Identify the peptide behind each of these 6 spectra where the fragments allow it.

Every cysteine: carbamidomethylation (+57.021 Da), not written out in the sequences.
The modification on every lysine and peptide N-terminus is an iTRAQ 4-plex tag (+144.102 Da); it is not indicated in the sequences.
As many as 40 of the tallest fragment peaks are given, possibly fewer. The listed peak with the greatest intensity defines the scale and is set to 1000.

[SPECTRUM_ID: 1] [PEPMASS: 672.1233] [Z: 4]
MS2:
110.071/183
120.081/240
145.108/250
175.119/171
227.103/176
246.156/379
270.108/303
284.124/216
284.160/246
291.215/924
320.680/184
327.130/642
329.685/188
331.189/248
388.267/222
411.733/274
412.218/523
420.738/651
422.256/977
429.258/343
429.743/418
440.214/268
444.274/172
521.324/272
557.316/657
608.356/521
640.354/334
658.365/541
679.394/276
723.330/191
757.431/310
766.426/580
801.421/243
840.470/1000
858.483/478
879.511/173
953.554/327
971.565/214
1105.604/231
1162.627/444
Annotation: {"145.108": "intact tag", "227.103": "internal PE", "270.108": "internal PGD", "284.124": "internal GPE", "291.215": "y1", "327.130": "internal PGDG", "422.256": "y2", "429.258": "b4", "440.214": "internal PGDGI", "521.324": "y3", "557.316": "b5", "608.356": "y4", "640.354": "b6-H2O", "658.365": "b6", "679.394": "y5", "757.431": "b7", "766.426": "y6", "801.421": "y15++", "840.470": "b8-H2O", "858.483": "b8", "879.511": "y7", "953.554": "b9-H2O", "971.565": "b9", "1105.604": "y9", "1162.627": "y10"}
Peptide call: AGGVQTVTLIPGDGIGPEISASVMK
Confidence: secure
PTMs: only the fixed ones; Precursor mass error: -0.8 ppm; Explained intensity: 71%; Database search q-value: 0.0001; Measured neutral mass: 2684.464 Da; Order not fixed by the main ion series: A1-V4, P11-I15, P17-E18

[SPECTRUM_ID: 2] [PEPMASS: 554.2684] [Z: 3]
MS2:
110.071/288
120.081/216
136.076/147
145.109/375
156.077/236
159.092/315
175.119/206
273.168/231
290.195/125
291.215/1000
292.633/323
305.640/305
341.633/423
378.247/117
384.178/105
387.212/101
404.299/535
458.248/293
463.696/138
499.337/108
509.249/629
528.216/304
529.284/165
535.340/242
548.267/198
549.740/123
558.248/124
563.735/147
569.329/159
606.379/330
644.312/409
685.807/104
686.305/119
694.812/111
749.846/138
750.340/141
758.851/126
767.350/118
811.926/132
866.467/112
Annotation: {"145.109": "intact tag", "273.168": "b1", "291.215": "y1", "387.212": "b2", "404.299": "y2", "458.248": "b3", "509.249": "y7++", "529.284": "b4", "535.340": "y3", "548.267": "precursor-H2O+++", "558.248": "y8-NH3++", "606.379": "y4", "644.312": "b5", "686.305": "y11-NH3++"}
Peptide call: QNAADIMEAMLK + a calcium ion in place of two protons (+37.947 Da) (site open)
Confidence: probable
Measured neutral mass: 1659.783 Da

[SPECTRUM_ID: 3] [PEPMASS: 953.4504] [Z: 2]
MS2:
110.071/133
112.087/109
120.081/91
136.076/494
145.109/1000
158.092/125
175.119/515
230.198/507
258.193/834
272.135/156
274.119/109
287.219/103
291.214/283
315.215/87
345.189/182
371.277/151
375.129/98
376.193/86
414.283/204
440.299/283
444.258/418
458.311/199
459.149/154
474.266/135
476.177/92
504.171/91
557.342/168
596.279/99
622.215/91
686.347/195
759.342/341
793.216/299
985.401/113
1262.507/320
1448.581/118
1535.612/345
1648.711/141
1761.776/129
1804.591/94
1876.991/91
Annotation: {"112.087": "imm. R-NH3", "136.076": "imm. Y", "145.109": "intact tag", "158.092": "y1-NH3", "175.119": "y1", "230.198": "a1", "258.193": "b1", "272.135": "y2-NH3", "274.119": "internal SW", "371.277": "b2", "375.129": "internal YD[-18.0106]N", "376.193": "y3", "440.299": "b3-H2O", "458.311": "b3", "504.171": "internal YD[-18.0106]NE", "596.279": "y5", "759.342": "y6", "985.401": "y8-NH3", "1262.507": "y10", "1448.581": "y11", "1535.612": "y12", "1648.711": "y13"}
Peptide call: LISWYD[-18.0106]NEYGYSNR
Confidence: probable
PTMs: dehydration on D6; Precursor mass error: +2.5 ppm; Explained intensity: 68%; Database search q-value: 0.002; Measured neutral mass: 1904.886 Da; Order not fixed by the main ion series: Y5-E8, G10-Y11, S12-N13

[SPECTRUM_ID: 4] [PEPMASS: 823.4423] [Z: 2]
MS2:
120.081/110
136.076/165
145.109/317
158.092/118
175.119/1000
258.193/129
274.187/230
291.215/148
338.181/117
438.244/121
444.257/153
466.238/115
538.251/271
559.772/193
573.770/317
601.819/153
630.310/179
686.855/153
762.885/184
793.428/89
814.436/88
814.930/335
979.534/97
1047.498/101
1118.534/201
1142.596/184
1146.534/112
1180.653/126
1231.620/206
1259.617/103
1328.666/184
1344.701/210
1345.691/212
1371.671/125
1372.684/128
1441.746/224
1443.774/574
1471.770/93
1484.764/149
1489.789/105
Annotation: {"120.081": "imm. F", "136.076": "imm. Y", "145.109": "intact tag", "158.092": "y1-NH3", "175.119": "y1", "258.193": "b1", "274.187": "y2", "438.244": "a3", "466.238": "b3", "814.436": "precursor-H2O++", "814.930": "precursor-NH3++", "1118.534": "a9", "1146.534": "b9", "1180.653": "y10", "1231.620": "a10", "1259.617": "b10", "1344.701": "a11", "1371.671": "y12-NH3", "1372.684": "b11", "1443.774": "a12", "1471.770": "b12"}
Peptide call: LGEYGFQNAILVR with a sodium ion in place of a proton (+21.982 Da) (unlocalised)
Confidence: uncertain
Not ruled out: LGEYGFQNALIVR with a sodium ion in place of a proton (+21.982 Da); the site is not settled, uncertain
I/L variants: identical fragment masses.
Measured neutral mass: 1644.870 Da

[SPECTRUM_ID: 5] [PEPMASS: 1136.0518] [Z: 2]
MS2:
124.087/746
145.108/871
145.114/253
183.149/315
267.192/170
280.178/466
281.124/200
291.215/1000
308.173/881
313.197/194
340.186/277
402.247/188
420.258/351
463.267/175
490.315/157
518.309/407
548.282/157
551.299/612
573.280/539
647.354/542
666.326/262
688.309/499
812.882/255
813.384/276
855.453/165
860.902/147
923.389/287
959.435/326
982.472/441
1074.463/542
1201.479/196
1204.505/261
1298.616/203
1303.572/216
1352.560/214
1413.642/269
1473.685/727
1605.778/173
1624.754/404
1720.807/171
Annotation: {"145.108": "intact tag", "280.178": "a1", "291.215": "y1", "308.173": "b1", "340.186": "internal PIE", "402.247": "y2-H2O", "420.258": "y2", "490.315": "a3", "518.309": "b3", "551.299": "y3", "647.354": "b4", "666.326": "y4", "812.882": "y12++", "813.384": "y12++ 13C", "860.902": "b13++", "982.472": "y15++", "1204.505": "y8", "1413.642": "y10-NH3", "1605.778": "b12", "1624.754": "y12", "1720.807": "b13"}
Peptide call: YPIEHGIITNWDDMEK plus a sodium ion in place of a proton (+21.982 Da), site not determined
Confidence: probable
Measured neutral mass: 2270.089 Da

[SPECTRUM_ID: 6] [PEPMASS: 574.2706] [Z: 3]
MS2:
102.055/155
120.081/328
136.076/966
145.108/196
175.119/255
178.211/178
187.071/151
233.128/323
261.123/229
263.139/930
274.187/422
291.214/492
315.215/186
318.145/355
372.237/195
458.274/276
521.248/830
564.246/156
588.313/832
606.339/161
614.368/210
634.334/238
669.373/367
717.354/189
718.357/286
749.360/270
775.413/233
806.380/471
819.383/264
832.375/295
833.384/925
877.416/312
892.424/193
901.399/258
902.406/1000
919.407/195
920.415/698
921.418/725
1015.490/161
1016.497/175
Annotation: {"120.081": "imm. F", "136.076": "imm. Y", "145.108": "intact tag", "263.139": "y2", "318.145": "internal PYG", "521.248": "b3", "606.339": "a4", "634.334": "b4", "749.360": "b5", "806.380": "b6", "877.416": "b7"}
Peptide call: DFNLDGAPYGYTPF
Confidence: probable
PTMs: only the fixed ones; Precursor mass error: -0.2 ppm; Explained intensity: 34%; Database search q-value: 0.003; Measured neutral mass: 1719.790 Da; Order not fixed by the main ion series: D1-N3, P8-T12, P13-F14

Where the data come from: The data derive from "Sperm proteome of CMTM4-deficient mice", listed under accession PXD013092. The biological material was derived from Mus musculus. The sample: material: sperm; itraq mix: Cmtm4 knockout and wild type. Digestion was done with trypsin. Which instrument? Q Exactive.